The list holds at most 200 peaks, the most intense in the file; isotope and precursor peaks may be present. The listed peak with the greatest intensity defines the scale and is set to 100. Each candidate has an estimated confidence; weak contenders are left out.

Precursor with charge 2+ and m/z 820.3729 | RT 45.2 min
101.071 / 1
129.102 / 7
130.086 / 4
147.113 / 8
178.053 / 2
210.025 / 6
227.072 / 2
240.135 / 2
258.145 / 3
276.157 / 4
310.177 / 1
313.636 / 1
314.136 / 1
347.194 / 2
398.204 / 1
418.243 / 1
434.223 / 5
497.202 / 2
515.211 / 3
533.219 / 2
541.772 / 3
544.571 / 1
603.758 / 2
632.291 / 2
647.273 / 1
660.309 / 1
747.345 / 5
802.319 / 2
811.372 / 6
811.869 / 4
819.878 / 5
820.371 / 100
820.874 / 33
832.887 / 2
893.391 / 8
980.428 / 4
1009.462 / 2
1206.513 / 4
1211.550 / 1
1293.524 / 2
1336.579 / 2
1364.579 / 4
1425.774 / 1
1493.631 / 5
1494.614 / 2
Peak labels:
129.102  y1-H2O
130.086  y1-NH3
147.113  y1
258.145  y2-H2O
276.157  y2
314.136  int. SPE
347.194  y3
434.223  y4
603.758  b11++
647.273  b12++
660.309  y6
747.345  y7
811.372  precursor-H2O++
811.869  precursor-H2O++ 13C
820.371  precursor++
820.874  precursor++ 13C
893.391  b8
980.428  b9
1009.462  y9
1206.513  b11
1293.524  b12
1364.579  b13
1493.631  b14
Peptide candidates:
  GC[Carbamidomethyl]GTVRFDSPESAEK [99%]
Modifications: carbamidomethylation on C2 | Elemental formula: C67H106N20O26S | Mass error: +0.3 ppm | Bonds covered: 7 of 14 | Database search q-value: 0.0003 | Organism: Homo sapiens | Stretches of unproven order: G1-R6, F7-D8, P10-E11

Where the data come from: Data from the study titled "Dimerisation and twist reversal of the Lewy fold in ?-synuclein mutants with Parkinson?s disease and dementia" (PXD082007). This sample is of Homo sapiens origin. Experimental condition: material: brain; extract: sarkosyl-insoluble fraction; method: label-free LC-MS/MS, Q Exactive Plus. Digested with trypsin. For these spectra the fragmentation method was HCD.